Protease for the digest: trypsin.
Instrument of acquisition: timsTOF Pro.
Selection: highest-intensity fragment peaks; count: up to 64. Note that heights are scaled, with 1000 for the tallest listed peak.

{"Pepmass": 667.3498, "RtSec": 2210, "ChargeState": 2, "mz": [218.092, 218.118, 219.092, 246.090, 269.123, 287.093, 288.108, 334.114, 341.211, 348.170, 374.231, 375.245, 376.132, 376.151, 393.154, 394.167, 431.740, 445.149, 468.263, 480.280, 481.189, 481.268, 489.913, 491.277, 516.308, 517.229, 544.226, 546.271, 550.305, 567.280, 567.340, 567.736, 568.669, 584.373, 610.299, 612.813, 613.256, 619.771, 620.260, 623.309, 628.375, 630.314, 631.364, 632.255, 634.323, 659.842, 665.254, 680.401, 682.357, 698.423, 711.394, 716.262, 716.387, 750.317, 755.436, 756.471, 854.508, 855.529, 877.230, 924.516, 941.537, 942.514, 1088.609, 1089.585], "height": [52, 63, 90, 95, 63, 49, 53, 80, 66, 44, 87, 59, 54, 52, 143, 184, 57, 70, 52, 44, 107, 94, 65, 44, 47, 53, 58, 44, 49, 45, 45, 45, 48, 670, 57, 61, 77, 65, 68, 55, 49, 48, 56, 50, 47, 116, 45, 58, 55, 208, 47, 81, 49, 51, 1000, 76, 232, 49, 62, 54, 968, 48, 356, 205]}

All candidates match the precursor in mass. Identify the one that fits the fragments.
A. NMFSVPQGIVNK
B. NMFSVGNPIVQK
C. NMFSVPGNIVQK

Candidate B: NMFSVGNPIVQK. b and y ions matched to peaks: 6 for A, 9 for B and 6 for C.

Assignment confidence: very high
Annotated peaks: 218.09 (a2), 246.09 (b2), 269.12 (GNP internal), 376.13 (b3-17), 393.15 (b3), 567.34 (y5-17), 584.37 (y5), 698.42 (y6), 750.32 (b7), 755.44 (y7), 854.51 (y8), 924.52 (y9-17), 941.54 (y9), 1088.61 (y10)